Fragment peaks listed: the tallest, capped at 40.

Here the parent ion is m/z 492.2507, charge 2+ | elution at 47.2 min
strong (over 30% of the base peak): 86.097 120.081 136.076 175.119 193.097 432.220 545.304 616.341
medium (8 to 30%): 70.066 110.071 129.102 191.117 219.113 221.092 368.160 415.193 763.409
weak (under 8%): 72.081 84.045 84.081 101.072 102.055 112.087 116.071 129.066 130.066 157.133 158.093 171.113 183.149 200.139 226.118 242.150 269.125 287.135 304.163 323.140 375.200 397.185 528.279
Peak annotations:
F immonium	120.081
a2	193.097
Y immonium	136.076
y4	432.220
L/I immonium	86.097
y6	616.341
y5	545.304
y1	175.119
y7	763.409
b2	221.092
b3	368.160
internal FA	219.113
internal FA-CO	191.117
y4-NH3	415.193
internal GA	129.066
y1-NH3	158.093
R-NH3 immonium	112.087
E immonium	102.055
internal AIG	242.150
y3	375.200
y2-NH3	287.135
E-H2O immonium	84.045
internal IG	171.113
y2	304.163
internal GA-CO	101.072
y5-NH3	528.279
Proposed peptide: GYFAIGAER (near certain)
Modified residues: none
Chemical formula: C45H66N12O13
Calculated monoisotopic mass: 982.4872 Da
Bond coverage: 7 of 8
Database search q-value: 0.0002

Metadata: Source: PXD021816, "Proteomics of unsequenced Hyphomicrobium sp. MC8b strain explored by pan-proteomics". The origin of the sample is Hyphomicrobium sp. MC8b. Sample conditions: strain: MC8b; material: cells; medium: mineral minimal medium; time: exponential phase; genome: PRJEB40967. Digestion protease: trypsin. Mass spectrometer used: Q Exactive HF.